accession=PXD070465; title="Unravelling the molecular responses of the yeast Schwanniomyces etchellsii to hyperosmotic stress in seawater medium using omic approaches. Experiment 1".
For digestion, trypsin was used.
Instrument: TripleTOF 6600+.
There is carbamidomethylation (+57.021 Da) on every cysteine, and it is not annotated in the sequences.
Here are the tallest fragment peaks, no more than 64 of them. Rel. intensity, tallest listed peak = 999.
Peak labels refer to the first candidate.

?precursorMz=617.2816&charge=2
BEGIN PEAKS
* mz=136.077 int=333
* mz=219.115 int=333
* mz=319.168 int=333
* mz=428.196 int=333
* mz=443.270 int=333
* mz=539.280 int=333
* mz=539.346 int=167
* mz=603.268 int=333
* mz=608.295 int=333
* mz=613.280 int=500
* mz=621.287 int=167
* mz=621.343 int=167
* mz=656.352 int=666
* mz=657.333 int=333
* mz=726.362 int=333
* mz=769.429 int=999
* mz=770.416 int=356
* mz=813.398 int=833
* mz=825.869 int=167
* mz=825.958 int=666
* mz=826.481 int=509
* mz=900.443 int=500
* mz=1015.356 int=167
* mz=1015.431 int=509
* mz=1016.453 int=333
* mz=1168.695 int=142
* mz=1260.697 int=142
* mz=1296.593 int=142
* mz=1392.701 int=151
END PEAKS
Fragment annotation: y7 (813.398); y9 (1015.431); y5 (613.280); immonium Y (136.077); b2 (219.115); y3 (319.168); b6-18 (603.268); y6 (726.362); b6 (621.287)
Best candidate: FADSSIYMGSR
Probability correct: 0.90
Could also be: FADSSIYM[Oxidation]GAR (confidence 0.05)
Calculated mass: 1232.5496 Da
Error: -0.7 ppm
Bond coverage: 5 of 10
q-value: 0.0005
Measured neutral mass: 1232.549 Da
Order not shown by the fragments: F1-A2, D3-S4, Y7-M8, G9-R11